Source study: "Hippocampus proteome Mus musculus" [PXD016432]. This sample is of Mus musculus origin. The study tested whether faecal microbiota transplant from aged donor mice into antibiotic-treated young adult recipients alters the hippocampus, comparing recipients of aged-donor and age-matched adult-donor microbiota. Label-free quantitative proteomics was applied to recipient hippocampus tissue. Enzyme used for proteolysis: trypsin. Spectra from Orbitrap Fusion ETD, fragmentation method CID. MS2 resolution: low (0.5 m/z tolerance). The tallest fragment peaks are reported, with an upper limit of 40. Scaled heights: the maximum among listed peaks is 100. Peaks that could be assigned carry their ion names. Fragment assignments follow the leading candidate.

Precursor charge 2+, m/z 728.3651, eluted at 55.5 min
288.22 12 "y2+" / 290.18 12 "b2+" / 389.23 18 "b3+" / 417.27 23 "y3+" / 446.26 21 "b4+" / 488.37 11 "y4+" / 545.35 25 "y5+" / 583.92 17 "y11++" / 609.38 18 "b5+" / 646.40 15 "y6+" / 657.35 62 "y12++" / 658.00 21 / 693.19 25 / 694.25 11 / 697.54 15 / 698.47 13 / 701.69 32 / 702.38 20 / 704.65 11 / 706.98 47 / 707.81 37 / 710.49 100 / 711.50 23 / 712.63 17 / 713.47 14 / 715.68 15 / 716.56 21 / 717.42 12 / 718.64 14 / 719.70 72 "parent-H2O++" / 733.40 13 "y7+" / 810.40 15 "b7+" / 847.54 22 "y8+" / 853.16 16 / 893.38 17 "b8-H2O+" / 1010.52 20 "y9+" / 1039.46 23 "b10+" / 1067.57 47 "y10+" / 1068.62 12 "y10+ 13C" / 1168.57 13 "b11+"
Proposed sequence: [Carbamyl]-VFVGYNSTGAELR, 90%
Modifications: carbamylation on the N-terminus
Elemental formula: C64H98N18O21
Matched intensity: 51%
Cleavages seen: 11 of 12
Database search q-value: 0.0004
Organism: Mus musculus
Order not shown by the fragments: L12-R13